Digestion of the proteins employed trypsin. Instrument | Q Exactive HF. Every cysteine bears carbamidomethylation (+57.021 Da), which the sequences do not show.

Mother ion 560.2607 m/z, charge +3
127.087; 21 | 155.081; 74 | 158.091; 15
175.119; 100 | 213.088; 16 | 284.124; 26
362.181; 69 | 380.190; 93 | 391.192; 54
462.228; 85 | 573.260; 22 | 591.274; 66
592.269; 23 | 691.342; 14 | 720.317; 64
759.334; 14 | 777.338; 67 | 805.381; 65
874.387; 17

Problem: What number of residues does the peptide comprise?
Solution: Its length is 15 residues.

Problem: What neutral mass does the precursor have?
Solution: 1677.760 Da, from (m/z − 1.00728) × 3.

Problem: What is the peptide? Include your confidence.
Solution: ELHPDVNPGEEASER [99%]

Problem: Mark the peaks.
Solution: y1 (175.119) | y3 (391.192) | y4 (462.228) | y5 (591.274) | y6 (720.317) | y7 (777.338) | y8 (874.387) | b3 (380.190) | b5 (592.269) | b6 (691.342) | b7 (805.381) | y1-NH3 (158.091) | y5-H2O (573.260) | y7-H2O (759.334) | b3-H2O (362.181) | internal-PG-CO (127.087) | internal-PG (155.081) | internal-PD (213.088) | internal-PGE (284.124)